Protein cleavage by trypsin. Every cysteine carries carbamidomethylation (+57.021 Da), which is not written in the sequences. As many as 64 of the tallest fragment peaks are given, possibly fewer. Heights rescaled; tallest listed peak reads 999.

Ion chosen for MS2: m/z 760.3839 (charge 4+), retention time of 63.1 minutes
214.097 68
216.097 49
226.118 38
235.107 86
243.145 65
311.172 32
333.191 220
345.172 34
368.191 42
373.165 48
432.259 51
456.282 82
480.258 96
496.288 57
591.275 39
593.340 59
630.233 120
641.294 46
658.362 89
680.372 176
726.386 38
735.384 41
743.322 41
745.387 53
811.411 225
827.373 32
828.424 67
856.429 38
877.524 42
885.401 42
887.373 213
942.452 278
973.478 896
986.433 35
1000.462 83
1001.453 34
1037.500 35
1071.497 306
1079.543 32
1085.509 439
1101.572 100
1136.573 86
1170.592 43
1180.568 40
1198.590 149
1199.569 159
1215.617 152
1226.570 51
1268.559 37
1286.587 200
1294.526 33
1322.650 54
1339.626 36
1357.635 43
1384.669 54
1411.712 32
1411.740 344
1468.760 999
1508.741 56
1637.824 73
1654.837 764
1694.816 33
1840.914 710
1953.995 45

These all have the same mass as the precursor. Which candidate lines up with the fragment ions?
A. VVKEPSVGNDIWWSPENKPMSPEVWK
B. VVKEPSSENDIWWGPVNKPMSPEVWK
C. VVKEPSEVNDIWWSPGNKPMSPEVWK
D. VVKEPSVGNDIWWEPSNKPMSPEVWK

Option B. Series b and y, matched ions: 8 for A, 15 for B, 8 for C and 8 for D.

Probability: 99%
Matched peaks: 243.145 int NK | 311.172 int PVN | 333.191 y2 | 345.172 int WW-CO | 368.191 int GPVN | 373.165 int WW | 432.259 y3 | 456.282 b4 | 630.233 int PSSEND | 641.294 int PMSPEV | 745.387 y6 | 973.478 y8 | 1085.509 b10 | 1101.572 y9 | 1170.592 a11 | 1198.590 b11 | 1215.617 y10 | 1384.669 b12 | 1411.740 y12 | 1468.760 y13 | 1637.824 y14-NH3 | 1654.837 y14 | 1840.914 y15 | 1953.995 y16
Likely interfering peptide: YASQEMMSIFSAR, 2+, precursor 760.85. Ions: 235.107 b2 | 480.258 y4 | 593.340 y5 | 680.372 y6 | 811.411 y7 | 942.452 y8 | 1071.497 y9 | 1286.587 y11